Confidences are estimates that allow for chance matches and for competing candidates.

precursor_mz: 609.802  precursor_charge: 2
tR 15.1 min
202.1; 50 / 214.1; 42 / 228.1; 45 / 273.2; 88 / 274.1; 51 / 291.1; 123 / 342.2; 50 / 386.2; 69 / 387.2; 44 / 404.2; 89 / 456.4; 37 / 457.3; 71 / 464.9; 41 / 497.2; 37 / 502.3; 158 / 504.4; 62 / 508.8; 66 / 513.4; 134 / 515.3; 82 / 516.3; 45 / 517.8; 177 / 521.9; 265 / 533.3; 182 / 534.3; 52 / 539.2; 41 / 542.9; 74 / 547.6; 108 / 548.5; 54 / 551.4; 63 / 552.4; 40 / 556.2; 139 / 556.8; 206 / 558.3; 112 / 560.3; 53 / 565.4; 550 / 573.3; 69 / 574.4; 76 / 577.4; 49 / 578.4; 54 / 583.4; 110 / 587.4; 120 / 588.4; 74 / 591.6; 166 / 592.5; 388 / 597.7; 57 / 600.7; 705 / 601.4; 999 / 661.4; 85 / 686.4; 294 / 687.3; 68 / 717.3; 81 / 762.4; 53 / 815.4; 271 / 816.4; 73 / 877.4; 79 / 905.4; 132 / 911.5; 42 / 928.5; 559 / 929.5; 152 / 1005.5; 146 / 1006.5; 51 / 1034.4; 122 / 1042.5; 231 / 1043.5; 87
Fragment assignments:
y3 +NSA	291.1
y4 +L	404.2
y5 +E	533.3
y6 +Q	661.4
y7 +T	762.4
y8 +D	877.4
y9 +K	1005.5
y10^2 +N	560.3
b2 +VN	214.1
b3 +K	342.2
b4 +D	457.3
b5 +T	558.3
b6 +Q	686.4
b7 +E	815.4
b8 +L	928.5
b9 +N	1042.5
b9^2	521.9
b10^2 +S	565.4
y3-H2O	273.2
y4-H2O	386.2
y5-H2O	515.3
b8-NH3	911.5
p-H2O^2	600.7
y5 iso1	534.3
b6 iso1	687.3
b7 iso1	816.4
b8 iso1	929.5
y9 iso1	1006.5
b9 iso1	1043.5
Putative peptide: VNKDTQELNSA
Est. probability: 99%
Next best: none close
Theoretical neutral mass: 1217.5888 Da
Bond coverage: 10 of 10
Measured neutral mass: 1217.589 Da
Termini: one end was not made by the enzyme

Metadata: Sample conditions: run type: standard; material: synthetic tryptic peptide pool. How were the spectra acquired? On Orbitrap Fusion ETD, using CID. Expect fragment mass errors of up to 0.5 m/z. Origin: chemical peptide synthesis.